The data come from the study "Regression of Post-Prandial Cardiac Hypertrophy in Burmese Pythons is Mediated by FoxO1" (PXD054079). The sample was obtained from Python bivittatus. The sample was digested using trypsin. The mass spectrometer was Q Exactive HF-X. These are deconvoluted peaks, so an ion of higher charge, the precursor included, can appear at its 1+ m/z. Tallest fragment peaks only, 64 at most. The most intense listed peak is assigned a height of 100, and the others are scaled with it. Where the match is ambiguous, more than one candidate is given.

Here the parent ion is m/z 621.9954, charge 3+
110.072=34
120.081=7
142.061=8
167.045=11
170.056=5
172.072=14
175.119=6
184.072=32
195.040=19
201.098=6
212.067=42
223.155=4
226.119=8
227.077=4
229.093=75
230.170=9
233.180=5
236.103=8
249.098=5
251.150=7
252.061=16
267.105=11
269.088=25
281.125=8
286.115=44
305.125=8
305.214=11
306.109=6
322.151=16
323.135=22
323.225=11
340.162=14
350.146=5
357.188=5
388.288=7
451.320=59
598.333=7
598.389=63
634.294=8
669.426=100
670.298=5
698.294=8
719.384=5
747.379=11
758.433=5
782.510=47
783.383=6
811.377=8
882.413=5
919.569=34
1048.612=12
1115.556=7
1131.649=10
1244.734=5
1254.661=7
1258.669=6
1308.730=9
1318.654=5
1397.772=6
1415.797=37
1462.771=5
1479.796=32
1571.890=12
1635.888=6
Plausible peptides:
* NNGVGNLM[Oxidation]EHLAFK[TMTpro] (prob. 99%)
Mods: oxidation on M8 and a TMTpro tag on K14
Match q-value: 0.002
Source protein: Cytochrome b-c1 complex subunit 1, mitochondrial (LOC103055348, A0A9F2MWI5)
Order taken from the database: G5-N6
What each peak is: 110.072 immonium H; 120.081 immonium F; 172.072 NG internal; 201.098 a2; 212.067 b2-NH3; 223.155 HL-CO internal; 229.093 b2; 251.150 HL internal; 269.088 b3-NH3; 286.115 b3; 305.214 tag ion; 451.320 y1; 598.333 y7 2+; 598.389 y2; 669.426 y3; 782.510 y4; 919.569 y5; 1048.612 y6; 1131.649 y7-CH4SO; 1244.734 y8-CH4SO; 1308.730 y8; 1415.797 y10-CH4SO; 1462.771 y10-NH3; 1479.796 y10; 1571.890 y12-CH4SO; 1635.888 y12